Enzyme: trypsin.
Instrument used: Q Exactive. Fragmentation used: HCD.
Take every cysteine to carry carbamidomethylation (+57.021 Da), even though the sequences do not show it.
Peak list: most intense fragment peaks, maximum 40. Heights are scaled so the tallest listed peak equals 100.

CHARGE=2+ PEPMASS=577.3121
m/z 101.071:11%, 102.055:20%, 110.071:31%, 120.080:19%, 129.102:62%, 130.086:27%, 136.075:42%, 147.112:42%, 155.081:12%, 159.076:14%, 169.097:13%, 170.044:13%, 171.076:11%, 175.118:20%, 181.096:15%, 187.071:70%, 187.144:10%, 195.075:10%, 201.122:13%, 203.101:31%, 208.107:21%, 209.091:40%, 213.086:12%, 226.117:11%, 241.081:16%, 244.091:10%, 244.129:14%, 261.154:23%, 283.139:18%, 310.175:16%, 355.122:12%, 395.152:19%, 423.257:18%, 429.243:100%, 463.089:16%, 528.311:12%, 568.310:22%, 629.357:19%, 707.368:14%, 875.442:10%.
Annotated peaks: 147.112 y1, 261.154 y2, 429.243 y4, 528.311 y5, 629.357 y6, 226.117 b2, 283.139 b3, 129.102 y1-H2O, 130.086 y1-NH3, 244.129 y2-NH3, 208.107 b2-H2O, 209.091 b2-NH3, 395.152 b4-NH3, 707.368 b7-H2O, 101.071 a1, 568.310 prec-H2O++, 155.081 int(PG), 159.076 int(GE-CO), 169.097 int(PA), 187.071 int(GE), 201.122 int(TV), 102.055 imm(E)
Peptide candidates:
* QPGEITVPANK: very high, 99%
Monoisotopic mass: 1152.6139 Da | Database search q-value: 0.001 | Neutral mass: 1152.610 Da | Order taken from the database: Q1-P2, E4-I5, P8-A9